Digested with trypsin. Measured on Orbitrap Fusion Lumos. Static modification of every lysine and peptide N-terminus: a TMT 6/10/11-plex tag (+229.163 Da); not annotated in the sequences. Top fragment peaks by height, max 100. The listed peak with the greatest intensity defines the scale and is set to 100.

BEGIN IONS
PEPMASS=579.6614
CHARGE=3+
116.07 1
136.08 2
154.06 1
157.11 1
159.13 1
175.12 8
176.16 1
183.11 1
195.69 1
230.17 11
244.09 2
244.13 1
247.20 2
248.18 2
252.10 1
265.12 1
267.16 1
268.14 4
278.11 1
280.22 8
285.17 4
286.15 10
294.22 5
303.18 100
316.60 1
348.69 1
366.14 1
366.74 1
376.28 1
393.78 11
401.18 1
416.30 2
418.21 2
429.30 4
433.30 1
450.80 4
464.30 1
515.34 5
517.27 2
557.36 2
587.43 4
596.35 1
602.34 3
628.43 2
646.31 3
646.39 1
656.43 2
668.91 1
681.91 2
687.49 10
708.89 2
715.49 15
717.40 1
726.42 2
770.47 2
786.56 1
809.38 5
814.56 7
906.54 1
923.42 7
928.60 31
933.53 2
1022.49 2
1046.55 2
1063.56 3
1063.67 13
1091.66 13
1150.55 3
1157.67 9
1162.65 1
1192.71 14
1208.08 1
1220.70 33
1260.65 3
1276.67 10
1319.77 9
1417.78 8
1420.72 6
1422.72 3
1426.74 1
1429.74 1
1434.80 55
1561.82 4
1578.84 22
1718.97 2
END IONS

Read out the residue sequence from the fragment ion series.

The uncharged mass of the precursor at m/z 579.6614 (3+) is 1735.962 Da.

y ions in order from the C-terminus, measured from water plus a proton (19.018):
y1 175.12: +156.10 = R
y2 303.18: +128.06 = Q
y3 418.21: +115.03 = D
y4 517.27: +99.06 = V
y5 646.31: +129.04 = E
y6 809.38: +163.07 = Y
y7 923.42: +114.04 = N
y8 1022.49: +99.07 = V
y9 1150.55: +128.06 = Q
MH+ - last y ion: 586.42 = K(+229.16) with the terminal +229.16

From a start of one proton (1.007), the b ions read from the N-terminal end:
b1 587.43: +586.42 = K(+229.16) with the terminal +229.16
b2 715.49: +128.06 = Q
b3 814.56: +99.07 = V
b4 928.60: +114.04 = N
b5 1091.66: +163.06 = Y
b6 1220.70: +129.04 = E
b7 1319.77: +99.07 = V
b8 1434.80: +115.03 = D
The gap from the last b ion to the whole peptide (MH+, less water) is 284.16, which corresponds to a gap that could be Q + R

Answer: the peptide is KQVNYEVDQR, with calculated mass 1735.962 Da.

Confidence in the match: near certain, 99%
Marked peaks: 175.12 is y1, 303.18 is y2, 418.21 is y3, 517.27 is y4, 646.31 is y5, 809.38 is y6, 923.42 is y7, 1022.49 is y8, 1150.55 is y9, 587.43 is b1, 294.22 is b1(2+), 715.49 is b2, 814.56 is b3, 928.60 is b4, 1091.66 is b5, 1220.70 is b6, 1319.77 is b7, 1434.80 is b8, 157.11 is y1-18, 285.17 is y2-18, 286.15 is y2-17, 401.18 is y3-17, 602.34 is b6-17(2+), 1417.78 is b8-17, 708.89 is b8-18(2+), 687.49 is a2, 786.56 is a3, 1063.67 is a5, 1192.71 is a6, 244.09 is internal-DQ, 278.11 is internal-NY, 136.08 is immonium Y, 230.17 is tag ion